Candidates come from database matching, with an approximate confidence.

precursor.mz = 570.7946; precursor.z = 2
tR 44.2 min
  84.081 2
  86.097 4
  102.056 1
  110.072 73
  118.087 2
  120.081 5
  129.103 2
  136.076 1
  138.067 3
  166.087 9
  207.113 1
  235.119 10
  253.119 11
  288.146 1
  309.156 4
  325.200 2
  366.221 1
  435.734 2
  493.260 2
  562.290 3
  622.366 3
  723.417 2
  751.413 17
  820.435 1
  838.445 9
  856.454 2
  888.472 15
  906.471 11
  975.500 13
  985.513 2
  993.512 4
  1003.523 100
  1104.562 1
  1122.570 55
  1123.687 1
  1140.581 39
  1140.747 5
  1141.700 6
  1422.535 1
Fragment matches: 166.087: y1+, 253.119: y2+, 906.471: y8+, 1003.523: y9+, 235.119: b2+, 888.472: b8+, 975.500: b9+, 985.513: y9-H2O+, 493.260: y9-H2O++, 288.146: b3-H2O+, 435.734: b8-H2O++, 1140.581: prec+, 325.200: internal PAR, 622.366: internal PARPTV, 102.056: imm. E, 110.072: imm. H, 120.081: imm. F
Plausible peptides:
1. HPARPTVESF 0.90
PTMs: none | Mass error: +2.0 ppm | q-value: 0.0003 | From protein: Plectin (PLEC, Q15149) | Organism: Homo sapiens

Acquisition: Material from Homo sapiens was analysed. The sample: material: lung tumor tissue; clinical group: non-small cell lung carcinoma; extract: MHC class I immunoprecipitation (W6/32), eluted peptides. No protease step here; the peptides were measured undigested. The data come from orbitrap.